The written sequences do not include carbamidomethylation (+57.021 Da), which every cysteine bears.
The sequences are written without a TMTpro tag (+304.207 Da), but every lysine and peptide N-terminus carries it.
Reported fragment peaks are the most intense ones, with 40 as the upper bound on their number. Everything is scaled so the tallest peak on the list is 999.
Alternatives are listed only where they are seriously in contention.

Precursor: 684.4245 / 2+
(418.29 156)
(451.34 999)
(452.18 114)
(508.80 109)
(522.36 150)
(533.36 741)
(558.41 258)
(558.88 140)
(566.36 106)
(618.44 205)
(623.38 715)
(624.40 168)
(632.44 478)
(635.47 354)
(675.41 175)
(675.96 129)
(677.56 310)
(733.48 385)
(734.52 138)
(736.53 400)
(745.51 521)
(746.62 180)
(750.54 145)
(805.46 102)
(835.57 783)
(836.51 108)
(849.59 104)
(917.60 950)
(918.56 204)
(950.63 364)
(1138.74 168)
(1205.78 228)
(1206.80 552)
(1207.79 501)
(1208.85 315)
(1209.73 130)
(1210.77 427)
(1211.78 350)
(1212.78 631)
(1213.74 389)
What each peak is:
  451.34 y1 +K
  566.36 y2 +D
  623.38 y3 +G
  736.53 y4 +I
  835.57 y5 +V
  950.63 y6 +D
  418.29 b1 +L
  533.36 b2 +D
  632.44 b3 +V
  745.51 b4 +I
  917.60 b6 +GD
  675.41 precursor-H2O(2+)
  452.18 y1 13C
  624.40 y3 13C
  746.62 b4 13C
  836.51 y5 13C
  918.56 b6 13C
Candidate peptides:
#1 LDVIGDK (prob. 0.99)
Mods: only the fixed ones
Chemical formula: C49[13C]14H108N10[15N]4O18
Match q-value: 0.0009
Measured neutral mass: 1366.834 Da

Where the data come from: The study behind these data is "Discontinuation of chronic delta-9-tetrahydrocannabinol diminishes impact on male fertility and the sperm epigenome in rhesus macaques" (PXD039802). Sample organism: Macaca mulatta. Sample details: run type: fraction series; material: seminal fluid; mixed conditions: pre-THC, moderate THC, heavy THC and post-discontinuation samples plus pooled reference. The protease used was trypsin. Spectrometer: Orbitrap Fusion. MS2 resolution: low (0.5 m/z tolerance).